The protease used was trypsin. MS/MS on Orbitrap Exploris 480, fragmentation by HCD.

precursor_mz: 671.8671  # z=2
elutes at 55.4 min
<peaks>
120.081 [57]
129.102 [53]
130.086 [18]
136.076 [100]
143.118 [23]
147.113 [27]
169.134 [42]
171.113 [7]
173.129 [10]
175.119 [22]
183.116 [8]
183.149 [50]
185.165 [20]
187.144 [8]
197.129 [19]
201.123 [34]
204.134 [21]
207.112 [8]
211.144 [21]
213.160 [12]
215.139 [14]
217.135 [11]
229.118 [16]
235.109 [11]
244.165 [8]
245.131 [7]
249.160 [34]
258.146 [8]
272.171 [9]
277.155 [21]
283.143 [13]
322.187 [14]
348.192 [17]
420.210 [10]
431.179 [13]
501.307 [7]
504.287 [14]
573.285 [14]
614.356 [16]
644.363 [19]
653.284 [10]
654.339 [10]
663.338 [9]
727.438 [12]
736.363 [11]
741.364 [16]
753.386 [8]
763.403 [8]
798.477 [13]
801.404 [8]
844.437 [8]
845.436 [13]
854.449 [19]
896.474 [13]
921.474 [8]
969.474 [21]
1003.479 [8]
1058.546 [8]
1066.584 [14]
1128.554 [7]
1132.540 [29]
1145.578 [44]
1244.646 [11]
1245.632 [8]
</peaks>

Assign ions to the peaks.
129.102 = y1-H2O, 130.086 = y1-NH3, 136.076 = imm. Y, 147.113 = y1, 204.134 = y2, 249.160 = a2, 258.146 = internal AVS, 277.155 = b2, 348.192 = b3, 420.210 = y4, 896.474 = y8, 1066.584 = y10

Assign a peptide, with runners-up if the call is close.
  IYAVSYIITDGK 99%

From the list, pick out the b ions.
b2 and b3.

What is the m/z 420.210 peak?
At m/z 420.210 the ion is y4, which denotes the last 4 residues (TDGK), charge 1+.

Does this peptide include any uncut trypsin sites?
None present.

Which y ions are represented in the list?
y1, y2, y4, y8 and y10.